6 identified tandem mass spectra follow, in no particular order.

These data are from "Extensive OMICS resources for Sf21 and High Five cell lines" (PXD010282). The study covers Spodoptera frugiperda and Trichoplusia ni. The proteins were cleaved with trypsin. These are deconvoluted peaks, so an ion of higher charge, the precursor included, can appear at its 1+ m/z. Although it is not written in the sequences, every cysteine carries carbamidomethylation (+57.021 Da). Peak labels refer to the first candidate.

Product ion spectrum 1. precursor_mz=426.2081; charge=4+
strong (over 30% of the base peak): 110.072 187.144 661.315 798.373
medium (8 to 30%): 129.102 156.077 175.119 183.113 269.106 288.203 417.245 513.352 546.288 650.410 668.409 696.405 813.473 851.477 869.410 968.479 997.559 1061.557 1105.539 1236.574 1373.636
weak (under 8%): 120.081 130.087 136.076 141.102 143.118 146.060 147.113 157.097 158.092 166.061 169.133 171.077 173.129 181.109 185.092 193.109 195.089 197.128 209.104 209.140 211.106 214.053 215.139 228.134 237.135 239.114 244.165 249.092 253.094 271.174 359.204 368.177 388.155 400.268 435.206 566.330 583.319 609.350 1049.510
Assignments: {"110.072": "imm. H", "158.092": "y1-NH3", "175.119": "y1", "181.109": "AH-CO internal", "209.104": "AH internal", "209.140": "HV-CO internal", "211.106": "b2-NH3", "228.134": "b2", "237.135": "HV internal", "239.114": "TH internal", "253.094": "HD internal", "269.106": "HM internal", "271.174": "y2-NH3", "288.203": "y2", "368.177": "MHV internal", "417.245": "y3", "435.206": "y7²⁺", "546.288": "y4", "661.315": "y5", "798.373": "y6", "869.410": "y7", "968.479": "y8", "1105.539": "y9", "1236.574": "y10", "1373.636": "y11"}
Likeliest peptide: LNTHMHVAHDEELR
Confidence in the match: firm
Runners-up: none
Modifications: none
Monoisotopic mass: 1700.8053 Da

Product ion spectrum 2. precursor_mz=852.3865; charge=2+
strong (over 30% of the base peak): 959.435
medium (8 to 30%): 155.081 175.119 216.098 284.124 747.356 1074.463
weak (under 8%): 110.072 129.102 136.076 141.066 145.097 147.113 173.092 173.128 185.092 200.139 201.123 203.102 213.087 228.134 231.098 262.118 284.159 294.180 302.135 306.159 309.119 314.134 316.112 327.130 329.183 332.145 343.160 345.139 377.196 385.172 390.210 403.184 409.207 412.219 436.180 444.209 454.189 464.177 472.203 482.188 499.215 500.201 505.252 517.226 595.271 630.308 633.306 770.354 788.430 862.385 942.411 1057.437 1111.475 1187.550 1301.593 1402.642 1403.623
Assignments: {"145.097": "a2", "155.081": "b2-H2O", "173.092": "b2", "175.119": "y1", "185.092": "DP-CO internal", "200.139": "NI-CO internal", "203.102": "TE-CO internal", "213.087": "DP internal", "216.098": "TN internal", "228.134": "NI internal", "231.098": "TE internal", "284.124": "b3-H2O", "302.135": "b3", "306.159": "y2", "314.134": "TET-H2O internal", "327.130": "PDN internal", "329.183": "TNI internal", "332.145": "TET internal", "343.160": "NID internal", "345.139": "ETN internal", "377.196": "y3", "385.172": "b4-H2O", "403.184": "b4", "444.209": "TNID internal", "499.215": "b5-H2O", "500.201": "b5-NH3", "505.252": "y4", "517.226": "b5", "630.308": "b6", "747.356": "y6", "862.385": "y7", "942.411": "y8-NH3", "959.435": "y8", "1057.437": "y9-NH3", "1074.463": "y9", "1187.550": "y10", "1301.593": "y11", "1402.642": "y12"}
Likeliest peptide: ATETNIDPDNQQAMR
Confidence in the match: firm
Runners-up: none
Modifications: none
Monoisotopic mass: 1702.7581 Da

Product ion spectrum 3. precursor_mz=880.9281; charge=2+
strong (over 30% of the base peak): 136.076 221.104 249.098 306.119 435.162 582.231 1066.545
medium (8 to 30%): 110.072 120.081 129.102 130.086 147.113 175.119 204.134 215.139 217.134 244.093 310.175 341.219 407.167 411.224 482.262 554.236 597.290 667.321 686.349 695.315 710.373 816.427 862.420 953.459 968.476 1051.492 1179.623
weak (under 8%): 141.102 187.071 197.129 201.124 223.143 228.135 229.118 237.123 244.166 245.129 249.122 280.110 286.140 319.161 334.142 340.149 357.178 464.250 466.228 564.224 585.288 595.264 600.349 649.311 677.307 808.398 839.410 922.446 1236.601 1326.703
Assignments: {"110.072": "imm. H", "120.081": "imm. F", "129.102": "y1-H2O", "130.086": "y1-NH3", "136.076": "imm. Y", "147.113": "y1", "187.071": "GE internal", "201.124": "LD-CO internal", "221.104": "a2", "228.135": "LN internal", "229.118": "LD internal", "244.093": "NE internal", "249.098": "b2", "306.119": "b3", "310.175": "y2", "334.142": "GEF internal", "341.219": "ILN internal", "357.178": "LNE internal", "407.167": "a4", "411.224": "y3", "435.162": "b4", "464.250": "y4-H2O", "482.262": "y4", "554.236": "a5", "564.224": "b5-H2O", "582.231": "b5", "597.290": "y5", "667.321": "a6", "677.307": "b6-H2O", "695.315": "b6", "710.373": "y6", "808.398": "b7", "839.410": "y7", "922.446": "b8", "953.459": "y8", "1051.492": "b9", "1066.545": "y9", "1179.623": "y10", "1326.703": "y11"}
Likeliest peptide: [Gln->pyro-Glu]-QHGEFILNELDATYK
Confidence in the match: firm
Runners-up: none
Modifications: cyclisation to pyroglutamate on the N-terminus
Monoisotopic mass: 1759.8417 Da

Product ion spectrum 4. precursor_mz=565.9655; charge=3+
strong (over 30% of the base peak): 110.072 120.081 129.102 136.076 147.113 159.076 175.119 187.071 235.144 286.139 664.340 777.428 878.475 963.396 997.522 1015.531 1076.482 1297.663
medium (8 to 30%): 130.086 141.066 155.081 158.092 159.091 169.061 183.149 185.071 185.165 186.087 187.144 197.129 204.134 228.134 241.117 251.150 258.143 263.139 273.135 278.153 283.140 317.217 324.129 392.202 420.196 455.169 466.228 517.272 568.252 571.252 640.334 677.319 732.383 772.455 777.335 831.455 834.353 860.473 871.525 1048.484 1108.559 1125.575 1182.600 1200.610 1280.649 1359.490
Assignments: {"110.072": "imm. H", "120.081": "imm. F", "155.081": "PG internal", "158.092": "y1-NH3", "159.076": "a2", "169.061": "b2-H2O", "175.119": "y1", "186.087": "GQ internal", "187.071": "b2", "228.134": "NL internal", "258.143": "a3", "283.140": "PGQ internal", "286.139": "b3", "420.196": "PGQH internal", "517.272": "y4", "640.334": "y11-H2O²⁺", "664.340": "y5", "777.428": "y6", "878.475": "y7", "997.522": "y8-H2O", "1015.531": "y8", "1125.575": "y9-H2O", "1182.600": "y10-H2O", "1200.610": "y10", "1280.649": "y11-NH3", "1297.663": "y11"}
Likeliest peptide: DAVLPGQHTIFNLDR
Confidence in the match: firm
Runners-up: none
Modifications: none
Monoisotopic mass: 1694.8740 Da

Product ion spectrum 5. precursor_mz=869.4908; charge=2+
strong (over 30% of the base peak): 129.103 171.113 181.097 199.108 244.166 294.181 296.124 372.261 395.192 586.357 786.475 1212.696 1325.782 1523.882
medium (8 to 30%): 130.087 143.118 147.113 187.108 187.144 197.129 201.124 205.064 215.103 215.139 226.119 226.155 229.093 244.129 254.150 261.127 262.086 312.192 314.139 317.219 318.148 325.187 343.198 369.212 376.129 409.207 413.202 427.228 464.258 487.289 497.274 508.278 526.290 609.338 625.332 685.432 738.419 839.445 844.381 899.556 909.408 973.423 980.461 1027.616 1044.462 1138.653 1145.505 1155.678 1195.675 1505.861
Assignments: {"129.103": "y1-H2O", "130.087": "y1-NH3", "143.118": "LG-CO internal", "147.113": "y1", "171.113": "LG internal", "181.097": "PT-H2O internal", "187.108": "a2", "187.144": "TL-CO internal", "197.129": "TL-H2O internal", "199.108": "PT internal", "201.124": "TV internal", "215.103": "b2", "215.139": "TL internal", "226.155": "y2-H2O", "244.129": "DK internal", "244.166": "y2", "294.181": "PTL-H2O internal", "312.192": "PTL internal", "325.187": "QIT-H2O internal", "343.198": "QIT internal", "369.212": "PTLG internal", "372.261": "y3", "395.192": "b4-H2O", "413.202": "b4", "427.228": "LGQQ internal", "487.289": "y4", "497.274": "PTLGQ internal", "508.278": "b5-H2O", "526.290": "b5", "586.357": "y5", "625.332": "PTLGQQ internal", "685.432": "y6", "786.475": "y7", "899.556": "y8", "1027.616": "y9", "1138.653": "y10-NH3", "1155.678": "y10", "1195.675": "y11-NH3", "1212.696": "y11", "1325.782": "y12", "1505.861": "y14-H2O", "1523.882": "y14"}
Likeliest peptide: VDPTLGQQITVVDKPK
Confidence in the match: firm
Runners-up: none
Modifications: none
Monoisotopic mass: 1736.9672 Da

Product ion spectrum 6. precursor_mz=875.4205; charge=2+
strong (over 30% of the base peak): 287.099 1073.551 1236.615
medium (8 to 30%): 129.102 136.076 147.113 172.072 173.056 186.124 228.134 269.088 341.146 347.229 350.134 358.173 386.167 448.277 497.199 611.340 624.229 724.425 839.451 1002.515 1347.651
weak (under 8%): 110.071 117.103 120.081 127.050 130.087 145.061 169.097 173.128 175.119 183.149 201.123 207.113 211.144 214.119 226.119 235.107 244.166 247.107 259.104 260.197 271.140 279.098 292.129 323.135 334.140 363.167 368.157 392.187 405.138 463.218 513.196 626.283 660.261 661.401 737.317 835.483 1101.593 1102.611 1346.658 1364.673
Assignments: {"129.102": "y1-H2O", "130.087": "y1-NH3", "136.076": "imm. Y", "145.061": "a2", "147.113": "y1", "172.072": "GN internal", "173.056": "b2", "173.128": "SL-CO internal", "186.124": "NV-CO internal", "201.123": "SL internal", "207.113": "YA-CO internal", "214.119": "NV internal", "228.134": "VQ internal", "235.107": "YA internal", "259.104": "a3", "260.197": "y2", "269.088": "b3-H2O", "271.140": "GNV internal", "279.098": "YD internal", "287.099": "b3", "292.129": "QY internal", "347.229": "y3", "350.134": "AYD internal", "358.173": "a4", "363.167": "QYA internal", "368.157": "b4-H2O", "386.167": "b4", "448.277": "y4", "463.218": "AYDL internal", "497.199": "b5-NH3", "513.196": "YAYD internal", "611.340": "y5", "660.261": "b6-NH3", "724.425": "y6", "839.451": "y7", "1002.515": "y8", "1073.551": "y9", "1236.615": "y10", "1346.658": "y11-H2O", "1347.651": "y11-NH3", "1364.673": "y11"}
Likeliest peptide: DGNVQYAYDLYTSLK
Confidence in the match: firm
Runners-up: none
Modifications: none
Monoisotopic mass: 1748.8257 Da